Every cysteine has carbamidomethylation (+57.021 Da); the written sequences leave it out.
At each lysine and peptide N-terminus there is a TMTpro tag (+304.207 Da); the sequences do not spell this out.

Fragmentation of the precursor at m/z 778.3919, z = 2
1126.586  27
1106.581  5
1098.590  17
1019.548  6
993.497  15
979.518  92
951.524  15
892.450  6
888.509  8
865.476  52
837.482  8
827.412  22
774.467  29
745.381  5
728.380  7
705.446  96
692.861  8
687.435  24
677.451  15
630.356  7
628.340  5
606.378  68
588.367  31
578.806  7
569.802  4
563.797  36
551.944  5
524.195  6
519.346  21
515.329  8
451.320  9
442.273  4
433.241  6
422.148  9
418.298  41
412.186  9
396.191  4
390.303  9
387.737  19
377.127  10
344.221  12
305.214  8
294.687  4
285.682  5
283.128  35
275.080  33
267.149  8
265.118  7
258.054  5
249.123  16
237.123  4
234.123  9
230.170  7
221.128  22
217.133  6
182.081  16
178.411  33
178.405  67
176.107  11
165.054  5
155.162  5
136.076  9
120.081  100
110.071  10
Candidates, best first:
#1 ITSVCNFFTY (secure)
Monoisotopic mass: 1554.7713 Da; Matched intensity: 65%; Backbone bonds with an ion: 9 of 9; Taxon: Homo sapiens; Cleavage: one end was not made by the enzyme; Order not shown by the fragments: none
Peak annotations: 120.081 is imm. F | 136.076 is imm. Y | 182.081 is y1 | 221.128 is internal FT-28 | 249.123 is internal FT | 265.118 is y2-18 | 275.080 is internal CN | 283.128 is y2 | 305.214 is tag ion | 390.303 is a1 | 396.191 is internal FFT | 412.186 is y3-18 | 418.298 is b1 | 422.148 is internal CNF | 519.346 is b2 | 588.367 is b3-18 | 606.378 is b3 | 677.451 is a4 | 687.435 is b4-18 | 705.446 is b4 | 837.482 is a5 | 865.476 is b5 | 951.524 is a6 | 979.518 is b6 | 1098.590 is a7 | 1126.586 is b7

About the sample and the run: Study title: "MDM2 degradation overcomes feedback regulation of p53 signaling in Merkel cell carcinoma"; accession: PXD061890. Source organism: Homo sapiens. Digested with trypsin. Which instrument and fragmentation? Orbitrap Fusion Lumos and HCD.